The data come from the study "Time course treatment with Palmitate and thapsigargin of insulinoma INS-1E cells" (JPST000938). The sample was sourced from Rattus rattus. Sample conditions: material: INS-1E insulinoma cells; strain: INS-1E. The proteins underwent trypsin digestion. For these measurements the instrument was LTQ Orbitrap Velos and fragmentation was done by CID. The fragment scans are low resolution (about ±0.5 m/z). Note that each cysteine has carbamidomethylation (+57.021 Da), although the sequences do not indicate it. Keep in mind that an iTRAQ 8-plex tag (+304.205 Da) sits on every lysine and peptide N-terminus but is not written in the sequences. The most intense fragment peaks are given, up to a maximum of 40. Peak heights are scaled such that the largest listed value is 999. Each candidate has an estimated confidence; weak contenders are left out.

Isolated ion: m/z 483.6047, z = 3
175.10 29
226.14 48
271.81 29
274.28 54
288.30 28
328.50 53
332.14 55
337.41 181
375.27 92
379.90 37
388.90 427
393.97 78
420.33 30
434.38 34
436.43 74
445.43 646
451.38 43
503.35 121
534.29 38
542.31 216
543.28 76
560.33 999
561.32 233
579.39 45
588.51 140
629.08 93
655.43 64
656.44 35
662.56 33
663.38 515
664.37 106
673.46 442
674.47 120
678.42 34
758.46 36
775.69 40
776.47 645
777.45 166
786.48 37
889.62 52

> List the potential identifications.
DNELIGQTVR
Match probability: 99%
Close rivals: none in contention

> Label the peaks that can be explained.
175.10: y1; 271.81: y5-H2O^2; 274.28: y2; 337.41: y6^2; 375.27: y3; 388.90: b4^2; 393.97: y7^2; 420.33: b1; 436.43: b5-H2O^2; 445.43: b5^2; 503.35: y4; 534.29: b2; 542.31: y5-H2O; 543.28: y5-H2O+i; 560.33: y5; 561.32: y5+i; 579.39: b8-H2O^2; 588.51: b8^2; 629.08: b9-H2O^2; 655.43: y6-H2O; 663.38: b3; 664.37: b3+i; 673.46: y6; 674.47: y6+i; 758.46: b4-H2O; 776.47: b4; 777.45: b4+i; 786.48: y7; 889.62: b5

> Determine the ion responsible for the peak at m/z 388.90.
m/z 388.90: b4^2, the first 4 residues (DNEL), charge 2+.

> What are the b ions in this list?
b1, b2, b3, b4, b5 and b8.